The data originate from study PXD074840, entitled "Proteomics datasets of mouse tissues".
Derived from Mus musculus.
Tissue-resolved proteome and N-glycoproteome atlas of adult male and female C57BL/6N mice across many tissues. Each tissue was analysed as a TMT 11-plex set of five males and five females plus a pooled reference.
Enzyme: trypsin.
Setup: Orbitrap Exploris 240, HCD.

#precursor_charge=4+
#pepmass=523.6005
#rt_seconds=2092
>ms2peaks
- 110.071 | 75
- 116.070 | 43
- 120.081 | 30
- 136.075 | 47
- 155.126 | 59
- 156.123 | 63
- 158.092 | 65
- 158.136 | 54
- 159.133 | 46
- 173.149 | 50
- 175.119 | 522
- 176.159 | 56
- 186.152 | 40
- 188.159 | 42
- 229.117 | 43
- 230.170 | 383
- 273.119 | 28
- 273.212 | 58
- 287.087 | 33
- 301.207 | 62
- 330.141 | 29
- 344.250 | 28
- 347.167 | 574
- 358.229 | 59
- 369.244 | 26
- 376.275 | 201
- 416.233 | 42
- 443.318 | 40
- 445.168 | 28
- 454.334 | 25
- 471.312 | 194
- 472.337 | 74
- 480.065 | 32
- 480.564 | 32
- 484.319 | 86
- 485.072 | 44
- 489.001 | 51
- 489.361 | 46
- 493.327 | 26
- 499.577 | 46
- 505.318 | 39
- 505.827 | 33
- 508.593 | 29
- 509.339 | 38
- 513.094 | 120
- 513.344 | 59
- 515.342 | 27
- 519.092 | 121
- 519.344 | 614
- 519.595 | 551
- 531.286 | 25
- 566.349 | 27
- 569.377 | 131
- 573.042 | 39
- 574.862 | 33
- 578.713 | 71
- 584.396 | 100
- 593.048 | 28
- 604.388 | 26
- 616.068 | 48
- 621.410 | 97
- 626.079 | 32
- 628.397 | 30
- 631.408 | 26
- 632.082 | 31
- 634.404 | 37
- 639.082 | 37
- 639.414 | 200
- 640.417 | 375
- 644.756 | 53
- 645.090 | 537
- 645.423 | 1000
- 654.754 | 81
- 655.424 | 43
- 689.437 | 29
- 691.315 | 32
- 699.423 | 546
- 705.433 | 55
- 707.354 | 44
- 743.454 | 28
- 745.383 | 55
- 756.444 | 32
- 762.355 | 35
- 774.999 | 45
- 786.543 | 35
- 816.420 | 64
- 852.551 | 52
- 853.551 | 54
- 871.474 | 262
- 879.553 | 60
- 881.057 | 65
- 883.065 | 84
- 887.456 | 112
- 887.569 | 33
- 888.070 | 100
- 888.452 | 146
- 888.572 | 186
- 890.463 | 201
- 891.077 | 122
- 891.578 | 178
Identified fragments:
376.28 y1+ +K(+229.16)
472.34 y4++ +PIK(+229.16)
569.38 y8+++
628.40 b3+ +(+229.16)-RLE
574.86 b5++ +YK(+229.16)
566.35 b5-NH3++
519.09 parent-H2O++++
519.34 parent-NH3++++
136.08 immonium Y
230.17 tag ion
519.60 parent-NH3++++ 13C
Sequence: (+229.16)-RLEYK(+229.16)PIK(+229.16)K(+229.16) - high
Formula: C87[13C]16H175N19[15N]4O21
Theoretical neutral mass: 2090.3751 Da
Matched intensity: 20%
Neutral mass: 2090.373 Da
Probably mixed in: (+229.16)-AGLLDGDR (2+, m/z 523.29): y1+ 175.12, y3+ 347.17, b2+ 358.23, b3+ 471.31, b4+ 584.40, b5+ 699.42, y7+ 745.38, b6+ 756.44, b7+ 871.47